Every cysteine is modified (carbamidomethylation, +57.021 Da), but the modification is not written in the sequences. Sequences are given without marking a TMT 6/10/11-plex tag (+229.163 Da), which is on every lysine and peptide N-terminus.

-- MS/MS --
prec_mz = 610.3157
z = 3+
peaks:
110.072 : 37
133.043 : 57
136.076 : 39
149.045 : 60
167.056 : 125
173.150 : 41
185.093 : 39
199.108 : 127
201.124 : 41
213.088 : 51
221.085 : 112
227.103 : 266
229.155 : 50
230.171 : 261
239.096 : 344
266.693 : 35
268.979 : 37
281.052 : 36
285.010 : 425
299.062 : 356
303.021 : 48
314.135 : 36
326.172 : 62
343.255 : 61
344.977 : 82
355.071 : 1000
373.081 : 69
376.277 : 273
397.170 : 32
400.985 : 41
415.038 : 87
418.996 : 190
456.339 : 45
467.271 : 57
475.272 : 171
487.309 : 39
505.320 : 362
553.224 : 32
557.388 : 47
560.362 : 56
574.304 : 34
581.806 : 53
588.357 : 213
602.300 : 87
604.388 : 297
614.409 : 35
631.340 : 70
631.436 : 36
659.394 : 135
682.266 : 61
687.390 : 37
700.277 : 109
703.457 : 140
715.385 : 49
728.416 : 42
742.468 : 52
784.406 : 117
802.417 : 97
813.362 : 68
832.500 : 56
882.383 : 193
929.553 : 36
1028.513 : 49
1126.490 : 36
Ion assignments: y1 +K (376.277), y2 +E (505.320), y3 +V (604.388), y4 +V (703.457), y5 +E (832.500), y6 +P (929.553), b1 +S[Phospho] (397.170), b4 +SSE (700.277), b5 +L (813.362), b8 +SPE (1126.490), y2-H2O (487.309), b3-H2O (553.224), b4-H3PO4 (602.300), b4-H2O (682.266), b5-H3PO4 (715.385), b6-H3PO4 (802.417), b6-H2O (882.383), b8-H3PO4 (1028.513), int(SPE) (314.135), int(PEV) (326.172), tag ion (230.171)
What it could be: {"S[Phospho]SSELSPEVVEK": "55%", "SS[Phospho]SELSPEVVEK": "35%", "SSS[Phospho]ELSPEVVEK": "5%"}
The doubt is over which residue is modified.
Protein's organism: Mus musculus

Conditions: The sample is from Mus musculus. Conditions of this sample: strain: C57BL/6J; material: pancreatic islets.